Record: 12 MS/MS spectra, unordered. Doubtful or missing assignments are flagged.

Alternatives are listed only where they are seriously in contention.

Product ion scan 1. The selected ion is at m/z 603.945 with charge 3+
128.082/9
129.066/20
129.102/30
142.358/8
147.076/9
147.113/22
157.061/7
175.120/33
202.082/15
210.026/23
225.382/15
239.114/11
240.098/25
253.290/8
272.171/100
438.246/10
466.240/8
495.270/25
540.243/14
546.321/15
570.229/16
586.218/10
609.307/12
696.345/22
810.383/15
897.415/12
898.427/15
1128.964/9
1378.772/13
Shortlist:
1. QQINSNNNSNSNGPGHK (confidence 90%)
Molecular formula: C70H112N28O29; Explained intensity: 36%; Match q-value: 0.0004; Organism: Saccharomyces cerevisiae; Stretches of unproven order: Q1-N8, P14-H16
What each peak is: 129.10: y1-H2O, 147.11: y1, 239.11: b2-H2O, 240.10: b2-NH3, 438.25: y4, 466.24: b4-H2O, 495.27: y5, 609.31: y6, 696.35: y7, 810.38: y8, 897.42: y9

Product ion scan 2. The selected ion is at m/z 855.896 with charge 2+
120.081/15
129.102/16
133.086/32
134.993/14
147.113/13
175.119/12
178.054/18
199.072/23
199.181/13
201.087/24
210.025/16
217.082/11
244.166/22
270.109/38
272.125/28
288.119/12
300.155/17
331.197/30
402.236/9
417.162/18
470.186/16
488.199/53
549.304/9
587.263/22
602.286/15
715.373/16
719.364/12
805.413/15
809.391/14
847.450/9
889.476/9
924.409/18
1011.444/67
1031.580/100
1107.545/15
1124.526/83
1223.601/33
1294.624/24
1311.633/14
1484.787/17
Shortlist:
1. DTAEAVISDEMFASPK (confidence 99%)
Molecular formula: C73H115N17O28S; Explained intensity: 65%; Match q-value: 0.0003; Organism: Saccharomyces cerevisiae; Stretches of unproven order: D1-T2, E10-M11
What each peak is: 120.08: imm(F), 129.10: y1-H2O, 147.11: y1, 199.07: b2-H2O, 201.09: internal AE, 217.08: b2, 244.17: y2, 270.11: b3-H2O, 272.13: internal AEA, 288.12: b3, 300.16: internal EAV, 331.20: y3, 402.24: y4, 417.16: b4, 470.19: b5-H2O, 488.20: b5, 549.30: y5, 587.26: b6, 809.39: y7, 924.41: y8, 1011.44: y9, 1124.53: y10, 1223.60: y11, 1294.62: y12

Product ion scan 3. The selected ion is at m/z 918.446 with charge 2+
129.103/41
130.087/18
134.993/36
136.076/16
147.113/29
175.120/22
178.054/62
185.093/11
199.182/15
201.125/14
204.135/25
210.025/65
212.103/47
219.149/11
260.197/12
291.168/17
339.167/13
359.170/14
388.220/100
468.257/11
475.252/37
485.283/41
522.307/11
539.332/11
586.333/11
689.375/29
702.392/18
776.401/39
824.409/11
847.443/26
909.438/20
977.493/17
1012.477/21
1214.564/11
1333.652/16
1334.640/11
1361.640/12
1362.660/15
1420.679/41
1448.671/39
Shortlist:
1. [+42.0106]-TDRYSFSLTTFSPSGK (confidence 90%)
Molecular formula: C82H122N20O28; Explained intensity: 45%; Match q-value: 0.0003; Organism: Saccharomyces cerevisiae; Stretches of unproven order: T1-L8
What each peak is: 129.10: y1-H2O, 130.09: y1-NH3, 136.08: imm(Y), 147.11: y1, 204.14: y2, 291.17: y3, 388.22: y4, 475.25: y5, 824.41: y8, 909.44: precursor-H2O^2+, 1012.48: b8, 1214.56: b10, 1333.65: a11, 1361.64: b11, 1420.68: a12, 1448.67: b12

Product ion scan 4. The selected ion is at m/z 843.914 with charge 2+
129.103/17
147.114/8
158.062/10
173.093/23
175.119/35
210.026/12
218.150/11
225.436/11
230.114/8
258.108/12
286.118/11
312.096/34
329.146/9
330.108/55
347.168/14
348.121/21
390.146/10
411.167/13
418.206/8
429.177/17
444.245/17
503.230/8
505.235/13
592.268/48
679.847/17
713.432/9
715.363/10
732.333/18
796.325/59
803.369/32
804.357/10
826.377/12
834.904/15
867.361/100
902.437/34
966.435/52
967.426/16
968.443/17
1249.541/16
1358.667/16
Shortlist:
1. QEAPAEETKTSAPEAK (confidence 90%)
Molecular formula: C70H115N19O29; Explained intensity: 18%; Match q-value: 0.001; Organism: Saccharomyces cerevisiae; Stretches of unproven order: Q1-E2, P4-A12, P13-E14
What each peak is: 129.10: y1-H2O, 147.11: y1, 218.15: y2, 230.11: a2, 258.11: b2, 329.15: b3, 444.25: y4, 679.85: y13^2+, 715.36: y14^2+, 834.90: precursor-H2O^2+, 967.43: b9-NH3, 1358.67: y13

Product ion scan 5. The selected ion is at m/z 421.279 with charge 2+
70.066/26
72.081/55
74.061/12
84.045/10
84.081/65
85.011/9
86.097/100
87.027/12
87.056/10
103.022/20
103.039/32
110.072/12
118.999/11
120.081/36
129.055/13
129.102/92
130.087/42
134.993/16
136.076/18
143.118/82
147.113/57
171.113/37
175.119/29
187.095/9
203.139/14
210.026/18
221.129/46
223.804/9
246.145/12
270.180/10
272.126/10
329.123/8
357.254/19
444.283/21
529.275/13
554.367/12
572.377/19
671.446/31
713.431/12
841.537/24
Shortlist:
1. GLVKSPIK (confidence 99%)
Molecular formula: C39H72N10O10; Explained intensity: 62%; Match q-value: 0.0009; Stretches of unproven order: G1-L2, P6-I7
What each peak is: 70.07: imm(P), 72.08: imm(V), 84.08: imm(K-NH3), 86.10: imm(L/I), 129.10: y1-H2O, 130.09: y1-NH3, 143.12: a2, 147.11: y1, 171.11: b2, 270.18: b3, 357.25: y3, 444.28: y4, 554.37: y5-H2O, 572.38: y5, 671.45: y6

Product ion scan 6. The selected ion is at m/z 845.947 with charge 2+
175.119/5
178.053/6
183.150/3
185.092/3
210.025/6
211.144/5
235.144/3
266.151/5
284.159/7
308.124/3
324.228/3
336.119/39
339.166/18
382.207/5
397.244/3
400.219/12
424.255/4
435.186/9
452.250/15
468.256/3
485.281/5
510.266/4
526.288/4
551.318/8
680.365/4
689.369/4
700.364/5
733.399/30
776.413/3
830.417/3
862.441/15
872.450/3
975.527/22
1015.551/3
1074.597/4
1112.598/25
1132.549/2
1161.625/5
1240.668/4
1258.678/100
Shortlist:
1. EYIPNVIEPSFGLGR (confidence 90%)
Molecular formula: C78H119N19O23; Explained intensity: 19%; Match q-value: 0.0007; Organism: Saccharomyces cerevisiae; Stretches of unproven order: E1-N5, P9-G14
What each peak is: 175.12: y1, 733.40: y7, 862.44: y8, 975.53: y9, 1074.60: y10

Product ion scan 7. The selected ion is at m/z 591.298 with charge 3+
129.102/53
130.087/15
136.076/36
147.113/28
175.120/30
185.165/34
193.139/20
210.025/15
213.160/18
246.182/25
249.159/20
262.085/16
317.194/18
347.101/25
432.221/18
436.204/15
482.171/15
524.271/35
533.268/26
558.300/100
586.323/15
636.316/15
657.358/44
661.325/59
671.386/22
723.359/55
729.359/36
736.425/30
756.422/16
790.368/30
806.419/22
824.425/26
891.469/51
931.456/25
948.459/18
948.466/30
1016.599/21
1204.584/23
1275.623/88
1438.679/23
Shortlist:
1. IGGTHSGLTPQSSISSDK (confidence 90%)
Molecular formula: C73H122N22O29; Explained intensity: 21%; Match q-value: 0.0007; Organism: Saccharomyces cerevisiae; Stretches of unproven order: I1-T9, P10-Q11, S13-I14, S15-D17
What each peak is: 129.10: y1-H2O, 130.09: y1-NH3, 147.11: y1, 436.20: y4, 636.32: y6, 723.36: y7, 806.42: b9-H2O, 824.43: b9, 948.47: y9

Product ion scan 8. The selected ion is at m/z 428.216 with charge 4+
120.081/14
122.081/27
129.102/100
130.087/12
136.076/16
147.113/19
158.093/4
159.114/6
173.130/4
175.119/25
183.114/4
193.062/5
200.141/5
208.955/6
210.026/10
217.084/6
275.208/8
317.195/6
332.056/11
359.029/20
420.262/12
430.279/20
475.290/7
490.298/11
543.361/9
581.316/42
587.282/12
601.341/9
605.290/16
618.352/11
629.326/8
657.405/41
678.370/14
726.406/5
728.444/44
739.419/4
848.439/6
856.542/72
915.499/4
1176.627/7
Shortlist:
1. NGTNFDKESVQNTKK (confidence 90%)
Molecular formula: C71H116N22O27; Explained intensity: 27%; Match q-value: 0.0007; Organism: Saccharomyces cerevisiae; Stretches of unproven order: N1-F5, D6-V10, N12-T13
What each peak is: 120.08: imm(F), 129.10: y1-H2O, 130.09: y1-NH3, 147.11: y1, 275.21: y2, 490.30: y4, 618.35: y5, 1176.63: y10

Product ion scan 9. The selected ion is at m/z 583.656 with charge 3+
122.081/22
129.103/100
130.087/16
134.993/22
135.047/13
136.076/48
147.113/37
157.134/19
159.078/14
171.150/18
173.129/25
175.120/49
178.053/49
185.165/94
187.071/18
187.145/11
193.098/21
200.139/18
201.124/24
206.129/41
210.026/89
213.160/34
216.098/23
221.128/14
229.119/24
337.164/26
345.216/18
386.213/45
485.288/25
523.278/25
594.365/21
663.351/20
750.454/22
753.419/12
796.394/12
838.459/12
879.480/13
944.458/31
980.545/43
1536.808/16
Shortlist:
1. LVSQNNLTEGVTFAKK (confidence 90%)
Molecular formula: C77H129N21O25; Explained intensity: 32%; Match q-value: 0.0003; Organism: Saccharomyces cerevisiae; Stretches of unproven order: L1-V2, S3-L7, T8-E9, G10-V11, T12-K15
What each peak is: 129.10: y1-H2O, 130.09: y1-NH3, 147.11: y1, 185.17: a2, 213.16: b2, 594.37: y5, 750.45: y7, 980.55: y9, 1536.81: y14

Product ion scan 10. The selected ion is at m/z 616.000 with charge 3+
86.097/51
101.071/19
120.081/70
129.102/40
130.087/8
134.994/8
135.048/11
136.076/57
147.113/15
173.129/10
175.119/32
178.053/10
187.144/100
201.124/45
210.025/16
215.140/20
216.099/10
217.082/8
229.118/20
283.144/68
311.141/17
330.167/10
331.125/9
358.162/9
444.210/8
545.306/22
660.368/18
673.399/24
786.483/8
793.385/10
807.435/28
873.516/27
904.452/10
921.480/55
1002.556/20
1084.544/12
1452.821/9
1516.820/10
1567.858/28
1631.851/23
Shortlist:
1. TIDSQIVKPTIDGM[+15.9949]RR (confidence 60%)
What each peak is: 86.10: imm(L/I), 101.07: imm(Q), 175.12: y1, 187.14: a2, 215.14: b2, 330.17: b3, 331.13: internal DSQ, 444.21: internal IDSQ, 1516.82: y13, 1567.86: y14-CH4SO, 1631.85: y14

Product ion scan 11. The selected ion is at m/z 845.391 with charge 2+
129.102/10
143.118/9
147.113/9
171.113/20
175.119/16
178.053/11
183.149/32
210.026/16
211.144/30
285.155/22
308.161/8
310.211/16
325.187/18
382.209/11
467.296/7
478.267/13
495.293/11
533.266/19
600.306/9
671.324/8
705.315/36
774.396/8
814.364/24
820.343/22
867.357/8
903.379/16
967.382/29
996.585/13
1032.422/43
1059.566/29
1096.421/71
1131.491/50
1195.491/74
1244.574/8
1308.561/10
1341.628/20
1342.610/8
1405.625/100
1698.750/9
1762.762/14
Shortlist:
1. VANPIVEM[+15.9949]DGDEQTR (confidence 99%)
Molecular formula: C68H112N20O28S; Explained intensity: 79%; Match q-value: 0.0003; Organism: Saccharomyces cerevisiae; Stretches of unproven order: V1-A2, G10-D11, E12-T14
What each peak is: 143.12: a2, 171.11: b2, 175.12: y1, 183.15: internal PI-CO, 211.14: internal PI, 285.16: b3, 310.21: internal PIV, 325.19: internal NPI, 382.21: b4, 467.30: a5, 478.27: b5-NH3, 495.29: b5, 533.27: y4, 705.32: y6, 820.34: y7, 903.38: y8-CH4SO, 967.38: y8, 1032.42: y9-CH4SO, 1096.42: y9, 1131.49: y10-CH4SO, 1195.49: y10, 1244.57: y11-CH4SO, 1308.56: y11, 1341.63: y12-CH4SO, 1405.63: y12

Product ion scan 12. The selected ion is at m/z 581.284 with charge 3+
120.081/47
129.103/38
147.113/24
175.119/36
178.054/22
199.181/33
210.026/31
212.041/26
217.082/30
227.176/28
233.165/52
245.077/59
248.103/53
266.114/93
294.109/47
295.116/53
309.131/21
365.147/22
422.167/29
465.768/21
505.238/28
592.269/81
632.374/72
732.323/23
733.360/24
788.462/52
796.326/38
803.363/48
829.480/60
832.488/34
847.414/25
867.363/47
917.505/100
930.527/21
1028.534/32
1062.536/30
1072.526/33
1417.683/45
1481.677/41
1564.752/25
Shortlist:
1. IFTEEM[+15.9949]KNGTEEGLK (confidence 90%)
Molecular formula: C74H120N18O28S; Explained intensity: 21%; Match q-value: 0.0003; Organism: Saccharomyces cerevisiae; Stretches of unproven order: I1-F2, T3-K7, G9-L14
What each peak is: 120.08: imm(F), 129.10: y1-H2O, 147.11: y1, 233.17: a2, 505.24: b8^2+, 733.36: y7, 847.41: y8, 1417.68: y13-CH4SO, 1481.68: y13, 1564.75: y14-CH4SO

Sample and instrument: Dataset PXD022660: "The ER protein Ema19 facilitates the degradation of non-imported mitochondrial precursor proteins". Species listed for the study: Chlamydomonas reinhardtii and Saccharomyces cerevisiae. The digesting enzyme was trypsin. The measurements were made on Q Exactive HF. Fragment peaks have been charge-reduced to 1+ wherever their charge could be determined.